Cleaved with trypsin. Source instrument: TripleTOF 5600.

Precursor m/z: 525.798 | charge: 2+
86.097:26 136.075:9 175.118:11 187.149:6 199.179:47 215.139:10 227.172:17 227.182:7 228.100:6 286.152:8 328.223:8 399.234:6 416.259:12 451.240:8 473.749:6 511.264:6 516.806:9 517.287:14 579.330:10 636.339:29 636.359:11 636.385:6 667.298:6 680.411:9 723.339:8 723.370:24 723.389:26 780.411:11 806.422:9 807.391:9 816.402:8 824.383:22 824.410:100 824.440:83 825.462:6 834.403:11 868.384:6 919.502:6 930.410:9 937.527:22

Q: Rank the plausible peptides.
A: LLTSGYLQR (99%)

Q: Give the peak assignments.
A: y(1) 175.118 | y(3) 416.259 | y(4) 579.330 | y(5) 636.339 | y(6) 723.370 | y(7) 824.440 | y(8) 937.527 | b(2) 227.172 | b(3) 328.223 | y(2)-17 286.152 | y(3)-17 399.234 | y(7)-18 806.422 | y(7)-17 807.391 | y(8)-18 919.502 | a(2) 199.179 | precursor-17^2 517.287 | internal LT 215.139 | imm(L/I) 86.097 | imm(Y) 136.075

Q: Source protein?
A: Ubiquitin thioesterase OTUB1 (OTUB1, Q96FW1), residues 177 to 185.

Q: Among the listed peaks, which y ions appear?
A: y1, y3, y4, y5, y6, y7 and y8.